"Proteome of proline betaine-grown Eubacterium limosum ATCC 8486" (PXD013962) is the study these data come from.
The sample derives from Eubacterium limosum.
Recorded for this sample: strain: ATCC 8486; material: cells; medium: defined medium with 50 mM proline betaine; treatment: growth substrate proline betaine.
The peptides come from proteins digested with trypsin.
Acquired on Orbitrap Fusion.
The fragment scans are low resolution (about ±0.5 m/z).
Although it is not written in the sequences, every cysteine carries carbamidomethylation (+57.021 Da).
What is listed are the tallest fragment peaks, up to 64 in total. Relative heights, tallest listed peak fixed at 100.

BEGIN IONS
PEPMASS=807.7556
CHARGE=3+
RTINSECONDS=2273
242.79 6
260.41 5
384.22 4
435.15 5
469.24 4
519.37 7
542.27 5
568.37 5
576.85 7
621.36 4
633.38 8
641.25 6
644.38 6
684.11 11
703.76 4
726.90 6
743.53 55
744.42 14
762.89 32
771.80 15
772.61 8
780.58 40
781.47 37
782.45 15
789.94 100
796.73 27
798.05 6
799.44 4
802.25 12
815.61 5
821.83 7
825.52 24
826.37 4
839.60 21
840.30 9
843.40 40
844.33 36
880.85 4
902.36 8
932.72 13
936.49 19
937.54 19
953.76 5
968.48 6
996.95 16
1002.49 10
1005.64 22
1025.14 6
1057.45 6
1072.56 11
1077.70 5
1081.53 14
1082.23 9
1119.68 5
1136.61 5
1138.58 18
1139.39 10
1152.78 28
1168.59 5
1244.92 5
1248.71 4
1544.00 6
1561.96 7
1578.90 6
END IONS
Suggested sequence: IQGIGAGFVPDTLN(+0.98)TGVYDEIIK
Confidence: very high, 98%
Other candidates: none found
Molecular formula: C110H173N25O36
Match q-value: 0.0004
Precursor neutral mass: 2420.245 Da
Peak identities: 789.94 y14²⁺ | 743.53 b15²⁺ | 780.58 y6 | 843.40 b9 | 762.89 b16-H2O²⁺ | 1152.78 y10 | 825.52 b9-H2O | 1005.64 y19²⁺ | 839.60 y15²⁺ | 936.49 y8 | 1138.58 b22²⁺ or b12-H2O | 996.95 y19-H2O²⁺ or y19-NH3²⁺ | 771.80 b16²⁺ | 1081.53 b21²⁺ or y21-H2O²⁺ | 932.72 y17-H2O²⁺ | 684.11 y12²⁺ or b14-H2O²⁺ | 1072.56 b21-H2O²⁺ | 633.38 y11²⁺ | 576.85 y10²⁺ | 1025.14 b20²⁺ | 1578.90 y14 | 260.41 y2 | 1248.71 y11-NH3 | 469.24 b5